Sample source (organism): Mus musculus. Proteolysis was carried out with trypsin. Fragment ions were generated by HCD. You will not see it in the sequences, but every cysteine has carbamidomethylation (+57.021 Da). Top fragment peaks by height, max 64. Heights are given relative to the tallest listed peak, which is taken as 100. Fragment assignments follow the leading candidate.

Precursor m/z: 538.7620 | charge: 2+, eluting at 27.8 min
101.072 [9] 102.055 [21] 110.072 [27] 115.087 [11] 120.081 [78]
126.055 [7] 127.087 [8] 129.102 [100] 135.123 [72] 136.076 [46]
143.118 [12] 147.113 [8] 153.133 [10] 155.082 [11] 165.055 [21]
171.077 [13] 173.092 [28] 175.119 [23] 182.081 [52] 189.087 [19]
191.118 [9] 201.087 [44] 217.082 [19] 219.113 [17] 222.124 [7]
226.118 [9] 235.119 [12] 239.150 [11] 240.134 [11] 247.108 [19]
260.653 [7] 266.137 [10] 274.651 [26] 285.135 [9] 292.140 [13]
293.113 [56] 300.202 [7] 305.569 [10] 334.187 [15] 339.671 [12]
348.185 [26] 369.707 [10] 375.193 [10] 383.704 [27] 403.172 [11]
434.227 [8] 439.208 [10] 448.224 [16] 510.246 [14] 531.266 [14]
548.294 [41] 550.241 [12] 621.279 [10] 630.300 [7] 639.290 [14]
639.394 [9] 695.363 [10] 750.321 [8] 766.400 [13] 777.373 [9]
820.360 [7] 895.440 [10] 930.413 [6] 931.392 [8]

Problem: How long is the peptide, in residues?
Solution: It contains 9 residues.

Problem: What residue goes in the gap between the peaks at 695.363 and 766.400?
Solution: Gap of 71.037 observed, consistent with residue mass 71.037 for alanine (A).

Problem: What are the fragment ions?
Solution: y1 at 182.08; y7 at 820.36; b5 at 548.29; b5++ at 274.65; b6 at 695.36; b6++ at 348.19; b7 at 766.40; b7++ at 383.70; b8 at 895.44; b8++ at 448.22; y2-H2O at 293.11; y8-H2O at 930.41; y8-NH3 at 931.39; b2-H2O at 239.15; b2-NH3 at 240.13; b5-NH3 at 531.27; b5-NH3++ at 266.14; b6-NH3++ at 339.67; b7-NH3++ at 375.19; GP-CO internal at 127.09; GP internal at 155.08; AE-CO internal at 173.09; FA-CO internal at 191.12; AE internal at 201.09; FA internal at 219.11; PH internal at 235.12; HF internal at 285.14; GPH internal at 292.14; GPHF internal at 439.21; immonium Q at 101.07; immonium E at 102.06; immonium H at 110.07; immonium F at 120.08; immonium Y at 136.08

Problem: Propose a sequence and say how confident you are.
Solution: KQGPHFAEY (very high, 98%)

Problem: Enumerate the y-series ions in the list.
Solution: y1 and y7.